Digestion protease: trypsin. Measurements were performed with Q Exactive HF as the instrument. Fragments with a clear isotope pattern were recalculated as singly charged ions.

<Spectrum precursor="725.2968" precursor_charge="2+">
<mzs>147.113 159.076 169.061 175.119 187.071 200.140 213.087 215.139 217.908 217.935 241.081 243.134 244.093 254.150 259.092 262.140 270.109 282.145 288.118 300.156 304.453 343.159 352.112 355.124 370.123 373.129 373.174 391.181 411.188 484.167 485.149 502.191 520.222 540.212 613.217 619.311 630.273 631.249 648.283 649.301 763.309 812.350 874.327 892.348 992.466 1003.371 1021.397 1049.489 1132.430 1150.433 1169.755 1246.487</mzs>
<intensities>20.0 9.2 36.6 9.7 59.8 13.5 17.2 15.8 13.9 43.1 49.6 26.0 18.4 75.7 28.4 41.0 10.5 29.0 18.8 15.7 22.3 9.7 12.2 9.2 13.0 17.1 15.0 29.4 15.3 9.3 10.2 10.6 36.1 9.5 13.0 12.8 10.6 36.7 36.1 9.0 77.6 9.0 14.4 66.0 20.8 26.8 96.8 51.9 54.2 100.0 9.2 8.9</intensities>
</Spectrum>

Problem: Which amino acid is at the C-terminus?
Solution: K (lysine).

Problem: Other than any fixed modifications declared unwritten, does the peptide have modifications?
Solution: None.

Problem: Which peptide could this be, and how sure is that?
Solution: EGIEEEDQEEDK
Confidence in the match: 99%

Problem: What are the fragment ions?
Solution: {"y_1": 147.113, "a_2": 159.076, "b_2-H2O": 169.061, "b_2": 187.071, "internal IE-CO": 215.139, "internal EE-H2O": 241.081, "internal IE": 243.134, "internal DQ": 244.093, "internal EE": 259.092, "y_2": 262.140, "b_3-H2O": 282.145, "b_3": 300.156, "y_3-H2O": 373.174, "y_3": 391.181, "b_4-H2O": 411.188, "y_8-H2O²⁺": 502.191, "y_4": 520.222, "y_5-H2O": 630.273, "y_5-NH3": 631.249, "y_5": 648.283, "y_6": 763.309, "y_7-H2O": 874.327, "y_7": 892.348, "y_8-H2O": 1003.371, "y_8": 1021.397, "y_9-H2O": 1132.430, "y_9": 1150.433, "y_10-NH3": 1246.487}